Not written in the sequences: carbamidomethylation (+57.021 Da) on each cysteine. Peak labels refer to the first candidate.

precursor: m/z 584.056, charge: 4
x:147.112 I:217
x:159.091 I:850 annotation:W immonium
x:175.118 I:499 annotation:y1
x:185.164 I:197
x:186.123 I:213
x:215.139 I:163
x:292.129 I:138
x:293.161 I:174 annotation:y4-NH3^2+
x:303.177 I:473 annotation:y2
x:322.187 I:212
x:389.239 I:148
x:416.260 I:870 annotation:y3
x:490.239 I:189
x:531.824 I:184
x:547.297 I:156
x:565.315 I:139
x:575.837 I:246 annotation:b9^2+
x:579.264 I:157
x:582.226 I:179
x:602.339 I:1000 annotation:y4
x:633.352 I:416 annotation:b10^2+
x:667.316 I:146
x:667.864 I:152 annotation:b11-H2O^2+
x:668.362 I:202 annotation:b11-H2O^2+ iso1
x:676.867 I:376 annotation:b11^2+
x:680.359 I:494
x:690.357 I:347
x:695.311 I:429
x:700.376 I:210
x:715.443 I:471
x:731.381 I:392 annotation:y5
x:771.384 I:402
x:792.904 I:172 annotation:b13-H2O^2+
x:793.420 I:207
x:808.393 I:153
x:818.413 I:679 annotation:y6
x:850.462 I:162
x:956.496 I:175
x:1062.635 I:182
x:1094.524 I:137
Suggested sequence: KLQERPWLVDSYSEWLQR 0.99
Formula: C107H161N29O30 | Calculated mass: 2332.1964 Da | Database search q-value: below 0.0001 | Organism: Homo sapiens | Neutral mass: 2332.195 Da | Residues the ladder does not order: K1-V9

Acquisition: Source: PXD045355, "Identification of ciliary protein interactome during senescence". Sample source (organism): Homo sapiens. The study asks how the ciliary protein FBF1 moves from the ciliary base to the nucleus during senescence in stressed renal epithelial cells. BirA-based proximity labelling with FBF1 as bait (compared with BirA alone) was done in unirradiated cells and 10 days after ionizing radiation. APEX2 proximity labelling with CENEXIN1 (ODF2) as bait (compared with APEX2 alone) identified further interactors. Proximity biotinylation (FBF1-BirA or CENEXIN1-APEX2), streptavidin pull-down; BirA samples by SDS-PAGE whole-lane in-gel trypsin digestion, APEX2 samples by on-bead digestion; label-free LC-MS/MS on Q Exactive. Sample details: strain: RPTEC/TERT1; material: renal proximal tubular epithelial cells; genotype: APEX2 only; extract: streptavidin enrichment of biotinylated proteins. Proteolytic enzyme: trypsin. Instrument of acquisition: Q Exactive.